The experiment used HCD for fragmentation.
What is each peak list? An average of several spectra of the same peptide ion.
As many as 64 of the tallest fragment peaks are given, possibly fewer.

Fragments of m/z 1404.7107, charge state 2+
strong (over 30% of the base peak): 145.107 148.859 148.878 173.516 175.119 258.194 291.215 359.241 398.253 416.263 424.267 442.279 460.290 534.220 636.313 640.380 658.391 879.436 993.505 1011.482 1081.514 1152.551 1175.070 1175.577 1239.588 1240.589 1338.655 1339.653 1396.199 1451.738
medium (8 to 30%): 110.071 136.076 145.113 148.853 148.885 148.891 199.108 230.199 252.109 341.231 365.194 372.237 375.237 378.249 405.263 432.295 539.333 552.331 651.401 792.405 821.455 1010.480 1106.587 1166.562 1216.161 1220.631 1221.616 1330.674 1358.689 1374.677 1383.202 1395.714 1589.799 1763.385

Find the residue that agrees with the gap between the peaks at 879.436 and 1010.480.
They sit 131.044 apart, and that matches methionine (M) (residue mass 131.040).

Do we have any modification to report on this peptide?
Yes. Mods: an iTRAQ 4-plex tag on the N-terminus and carbamidomethylation on C22.

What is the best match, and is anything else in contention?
{"(itraq4)-LTTPTYGDLNHLVSAAMSGVTC(cam)SLR": "secure"}

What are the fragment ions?
110.07 immonium H
136.08 immonium Y
145.11 tag ion
175.12 y1
199.11 TP internal
230.20 a1
252.11 NH internal
258.19 b1
341.23 b2-H2O
359.24 b2
365.19 LNH internal
375.24 y3
432.30 a3
442.28 b3-H2O
460.29 b3
534.22 PTYGD internal
539.33 b4-H2O
636.31 y5
640.38 b5-H2O
658.39 b5
792.41 y7
821.46 b6
879.44 y8
993.51 b8
1010.48 y9
1011.48 y9+i
1081.51 y10
1106.59 b9
1152.55 y11
1166.56 y22-NH3^2
1175.07 y22^2
1175.58 y22^2+i
1220.63 b10
1221.62 b10+i
1239.59 y12
1240.59 y12+i
1338.66 y13
1339.65 y13+i
1395.71 precursor-H2O^2
1396.20 precursor-NH3^2
1451.74 y14

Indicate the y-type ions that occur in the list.
y1, y3, y5, y7, y8, y9, y10, y11, y12, y13, y14 and y22.

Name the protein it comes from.
Tubulin beta chain (PF10_0084, Q7KQL5), residues 217 to 241.